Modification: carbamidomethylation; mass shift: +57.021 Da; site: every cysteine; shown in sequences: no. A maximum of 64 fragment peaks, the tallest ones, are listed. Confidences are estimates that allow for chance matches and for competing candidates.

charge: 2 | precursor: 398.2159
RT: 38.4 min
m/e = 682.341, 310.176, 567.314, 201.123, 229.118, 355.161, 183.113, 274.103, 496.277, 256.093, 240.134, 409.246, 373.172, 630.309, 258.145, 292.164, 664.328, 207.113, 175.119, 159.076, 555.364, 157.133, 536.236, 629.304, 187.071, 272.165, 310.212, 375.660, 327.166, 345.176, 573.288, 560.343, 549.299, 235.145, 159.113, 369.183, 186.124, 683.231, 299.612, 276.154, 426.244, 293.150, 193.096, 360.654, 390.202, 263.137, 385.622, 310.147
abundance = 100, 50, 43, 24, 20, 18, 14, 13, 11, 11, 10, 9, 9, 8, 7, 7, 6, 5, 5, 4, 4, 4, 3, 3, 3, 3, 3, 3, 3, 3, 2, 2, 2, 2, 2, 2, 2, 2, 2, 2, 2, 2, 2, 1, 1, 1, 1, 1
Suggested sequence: IDASVYK (confidence 0.99)
Elemental formula: C36H58N8O12; Precursor mass error: -0.2 ppm; Explained intensity: 77%; Bonds covered: 5 of 6; Protein: Biotin carboxylase (accC2, O67449); Protein positions: 368-374; Organism: Aquifex aeolicus; Order not shown by the fragments: Y6-K7
Identified fragments:
ion	m/z
internal-AS	159.08
internal-DA	187.07
a2	201.12
b2	229.12
internal-VY-CO	235.15
internal-ASV-H2O	240.13
internal-DAS-H2O	256.09
internal-ASV	258.15
internal-VY	263.14
internal-DAS	274.10
y2-H2O	292.16
y2-NH3	293.15
y2	310.18
internal-DASV	373.17
y3	409.25
y4	496.28
y5-H2O	549.30
y5	567.31
y6-H2O	664.33
y6	682.34

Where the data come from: The analysed material came from Aquifex aeolicus. Recorded for this sample: strain: VF5; material: cells; medium: SME mineral medium with H2/CO2 and thiosulfate; time: late exponential phase; extract: soluble fraction. Digestion: trypsin. Spectra from Q Exactive, fragmentation method HCD.